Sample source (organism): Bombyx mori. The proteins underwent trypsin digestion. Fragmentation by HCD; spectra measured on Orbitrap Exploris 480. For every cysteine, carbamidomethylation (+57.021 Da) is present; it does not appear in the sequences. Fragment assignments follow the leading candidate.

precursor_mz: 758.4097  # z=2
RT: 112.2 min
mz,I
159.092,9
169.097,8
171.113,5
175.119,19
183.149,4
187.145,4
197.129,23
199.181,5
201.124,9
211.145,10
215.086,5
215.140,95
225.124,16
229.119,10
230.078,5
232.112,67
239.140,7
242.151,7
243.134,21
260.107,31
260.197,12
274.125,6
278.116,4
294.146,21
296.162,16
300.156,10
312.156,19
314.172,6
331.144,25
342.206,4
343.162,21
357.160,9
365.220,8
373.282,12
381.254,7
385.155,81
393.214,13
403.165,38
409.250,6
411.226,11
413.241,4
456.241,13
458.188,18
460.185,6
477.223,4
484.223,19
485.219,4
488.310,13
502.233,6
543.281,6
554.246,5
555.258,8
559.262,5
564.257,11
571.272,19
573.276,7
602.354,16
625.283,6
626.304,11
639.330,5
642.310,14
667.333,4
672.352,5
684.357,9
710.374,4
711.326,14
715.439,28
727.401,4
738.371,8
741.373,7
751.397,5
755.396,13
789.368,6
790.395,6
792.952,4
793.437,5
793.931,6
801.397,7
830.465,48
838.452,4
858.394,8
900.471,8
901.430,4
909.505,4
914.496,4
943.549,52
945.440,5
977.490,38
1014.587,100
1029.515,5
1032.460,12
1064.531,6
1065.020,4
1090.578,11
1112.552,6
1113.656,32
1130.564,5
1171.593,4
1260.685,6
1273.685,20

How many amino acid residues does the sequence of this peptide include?
Peptide length = 13 residues.

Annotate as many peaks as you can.
y2 +IK 260.197
y3 +L 373.282
y4 +D 488.310
y5 +N 602.354
y6 +L 715.439
y7 +D 830.465
y8 +L 943.549
y9 +A 1014.587
y10 +V 1113.656
y11 +C 1273.685
b2 +EI 243.134
b3 +C 403.165
b4 +V 502.233
b5 +A 573.276
b2-18 225.124
b3-18 385.155
b4-18 484.223
b5-18 555.258
a2 215.140
VA internal 171.113
LD-28 internal 201.124
LD internal 229.119
ND internal 230.078
CV-28 internal 232.112
CV internal 260.107
IC internal 274.125
ALD internal 300.156
CVA internal 331.144
LDL internal 342.206
DLN internal 343.162
ALDL internal 413.241
DLND internal 458.188

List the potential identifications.
EICVALDLNDLIK (prob. 0.99)

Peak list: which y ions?
y2, y3, y4, y5, y6, y7, y8, y9, y10 and y11.

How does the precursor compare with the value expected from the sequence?
The deviation from the calculated m/z of 758.4080 is +2.3 ppm.

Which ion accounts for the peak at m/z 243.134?
m/z: 243.134 | Ion: b2 | Description: the first 2 residues (EI), charge 1+

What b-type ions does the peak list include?
b2, b3, b4 and b5.